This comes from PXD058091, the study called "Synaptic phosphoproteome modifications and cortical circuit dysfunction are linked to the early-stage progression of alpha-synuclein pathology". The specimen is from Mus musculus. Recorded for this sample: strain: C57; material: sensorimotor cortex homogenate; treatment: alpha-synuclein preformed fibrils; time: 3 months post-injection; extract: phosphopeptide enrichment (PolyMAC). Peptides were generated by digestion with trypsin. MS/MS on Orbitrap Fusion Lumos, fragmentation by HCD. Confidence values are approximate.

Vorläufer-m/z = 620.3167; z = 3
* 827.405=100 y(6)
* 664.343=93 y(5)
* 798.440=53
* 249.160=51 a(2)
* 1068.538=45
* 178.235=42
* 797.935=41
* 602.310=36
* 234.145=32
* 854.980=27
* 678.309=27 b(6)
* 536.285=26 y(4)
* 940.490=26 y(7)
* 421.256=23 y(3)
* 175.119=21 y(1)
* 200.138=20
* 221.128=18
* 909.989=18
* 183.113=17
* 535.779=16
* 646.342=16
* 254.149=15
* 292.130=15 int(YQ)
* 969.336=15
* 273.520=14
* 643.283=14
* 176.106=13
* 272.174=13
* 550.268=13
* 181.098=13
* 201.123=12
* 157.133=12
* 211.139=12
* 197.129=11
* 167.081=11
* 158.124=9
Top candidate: YITGDQLGALYQDFVR
Confidence in the match: near certain
Lower-ranked matches: none found
PTMs: none | Formula: C85H127N21O26 | Monoisotopic mass: 1857.9261 Da | Matched intensity: 41% | Backbone bonds with an ion: 7 of 15 | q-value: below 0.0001 | Protein match: Gamma-enolase (Eno2, P17183) | Location: 270-285 | Precursor neutral mass: 1857.928 Da